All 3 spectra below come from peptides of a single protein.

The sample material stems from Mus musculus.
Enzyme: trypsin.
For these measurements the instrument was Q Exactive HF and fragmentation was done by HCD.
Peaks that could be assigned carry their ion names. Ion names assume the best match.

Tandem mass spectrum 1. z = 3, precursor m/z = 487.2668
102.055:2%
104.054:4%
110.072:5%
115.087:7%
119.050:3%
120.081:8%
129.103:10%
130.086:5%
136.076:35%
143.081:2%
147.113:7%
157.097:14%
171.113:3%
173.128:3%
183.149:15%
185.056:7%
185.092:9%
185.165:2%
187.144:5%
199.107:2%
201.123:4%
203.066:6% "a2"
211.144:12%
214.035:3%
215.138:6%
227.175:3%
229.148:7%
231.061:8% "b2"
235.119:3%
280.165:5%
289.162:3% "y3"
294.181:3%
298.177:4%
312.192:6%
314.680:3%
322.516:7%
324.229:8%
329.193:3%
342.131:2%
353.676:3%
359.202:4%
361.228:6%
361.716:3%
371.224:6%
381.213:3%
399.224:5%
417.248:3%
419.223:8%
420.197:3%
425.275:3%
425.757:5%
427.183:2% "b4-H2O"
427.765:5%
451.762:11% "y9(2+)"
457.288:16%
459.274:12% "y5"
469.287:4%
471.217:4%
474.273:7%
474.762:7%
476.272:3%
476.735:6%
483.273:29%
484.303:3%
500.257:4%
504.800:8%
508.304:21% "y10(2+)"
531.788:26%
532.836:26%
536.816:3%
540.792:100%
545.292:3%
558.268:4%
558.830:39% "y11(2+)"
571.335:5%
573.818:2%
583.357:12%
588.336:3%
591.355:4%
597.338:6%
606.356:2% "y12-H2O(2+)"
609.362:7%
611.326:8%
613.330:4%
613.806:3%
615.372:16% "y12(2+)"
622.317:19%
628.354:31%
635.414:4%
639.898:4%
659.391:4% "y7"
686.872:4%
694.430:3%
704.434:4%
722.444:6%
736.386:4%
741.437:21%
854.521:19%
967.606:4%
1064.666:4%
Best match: DDLTLSRSLGLGGR, 99%

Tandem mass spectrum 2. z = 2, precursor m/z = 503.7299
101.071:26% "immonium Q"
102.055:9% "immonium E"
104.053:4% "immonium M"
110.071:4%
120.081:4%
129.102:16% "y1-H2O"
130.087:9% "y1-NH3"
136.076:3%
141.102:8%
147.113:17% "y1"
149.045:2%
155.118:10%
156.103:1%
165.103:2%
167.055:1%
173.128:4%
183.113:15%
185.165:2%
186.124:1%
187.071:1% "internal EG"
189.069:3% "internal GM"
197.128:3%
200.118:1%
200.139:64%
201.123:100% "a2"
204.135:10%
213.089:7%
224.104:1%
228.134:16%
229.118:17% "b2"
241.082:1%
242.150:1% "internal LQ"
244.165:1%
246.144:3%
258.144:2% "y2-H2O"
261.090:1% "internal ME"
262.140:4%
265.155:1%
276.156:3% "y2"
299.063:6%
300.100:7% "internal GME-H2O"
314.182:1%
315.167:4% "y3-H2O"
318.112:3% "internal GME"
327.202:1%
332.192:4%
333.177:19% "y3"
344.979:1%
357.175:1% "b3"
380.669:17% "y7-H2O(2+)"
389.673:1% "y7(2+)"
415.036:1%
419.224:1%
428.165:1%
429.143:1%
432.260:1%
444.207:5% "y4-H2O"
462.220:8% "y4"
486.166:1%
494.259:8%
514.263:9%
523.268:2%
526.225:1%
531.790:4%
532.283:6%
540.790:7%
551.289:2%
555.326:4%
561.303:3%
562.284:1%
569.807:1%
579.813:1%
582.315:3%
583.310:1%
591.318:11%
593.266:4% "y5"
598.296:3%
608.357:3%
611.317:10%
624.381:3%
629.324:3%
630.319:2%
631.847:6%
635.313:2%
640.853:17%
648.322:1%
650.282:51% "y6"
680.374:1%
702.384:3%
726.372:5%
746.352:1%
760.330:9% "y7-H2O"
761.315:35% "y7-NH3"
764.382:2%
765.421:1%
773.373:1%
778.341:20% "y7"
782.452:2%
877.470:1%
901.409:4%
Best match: DLQGMEGEK, 99%

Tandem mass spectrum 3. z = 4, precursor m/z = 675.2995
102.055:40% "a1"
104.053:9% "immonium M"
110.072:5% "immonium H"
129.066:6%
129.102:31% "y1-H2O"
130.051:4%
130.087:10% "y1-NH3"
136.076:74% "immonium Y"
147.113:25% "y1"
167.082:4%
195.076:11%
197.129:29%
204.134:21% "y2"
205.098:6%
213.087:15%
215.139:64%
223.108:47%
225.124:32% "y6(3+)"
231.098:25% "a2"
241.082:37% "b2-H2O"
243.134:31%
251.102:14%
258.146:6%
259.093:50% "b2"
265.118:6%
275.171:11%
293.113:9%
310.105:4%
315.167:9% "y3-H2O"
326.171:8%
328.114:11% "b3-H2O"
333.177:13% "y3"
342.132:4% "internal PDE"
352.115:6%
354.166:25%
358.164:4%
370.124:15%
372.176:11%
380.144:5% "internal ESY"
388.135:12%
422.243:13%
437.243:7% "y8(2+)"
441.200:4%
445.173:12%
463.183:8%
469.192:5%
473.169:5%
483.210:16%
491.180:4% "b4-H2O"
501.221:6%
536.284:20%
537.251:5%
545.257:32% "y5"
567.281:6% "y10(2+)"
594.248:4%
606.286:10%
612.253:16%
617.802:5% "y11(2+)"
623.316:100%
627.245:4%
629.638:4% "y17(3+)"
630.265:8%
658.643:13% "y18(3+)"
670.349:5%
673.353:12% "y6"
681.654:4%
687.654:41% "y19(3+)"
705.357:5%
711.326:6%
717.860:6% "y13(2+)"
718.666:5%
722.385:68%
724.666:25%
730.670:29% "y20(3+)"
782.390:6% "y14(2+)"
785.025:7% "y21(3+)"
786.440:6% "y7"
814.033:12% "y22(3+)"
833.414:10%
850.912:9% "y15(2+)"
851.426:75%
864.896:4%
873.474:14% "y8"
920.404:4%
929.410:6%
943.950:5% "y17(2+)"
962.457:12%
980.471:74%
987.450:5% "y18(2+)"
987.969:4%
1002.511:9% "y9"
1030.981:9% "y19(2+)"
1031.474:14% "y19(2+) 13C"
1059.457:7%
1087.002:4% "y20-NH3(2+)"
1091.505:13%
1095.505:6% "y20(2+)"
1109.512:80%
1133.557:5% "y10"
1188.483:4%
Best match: EESYESSGEHESLTMESLKPDEGK, 99%

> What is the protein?
Microtubule-associated protein 2 (Map2, P20357).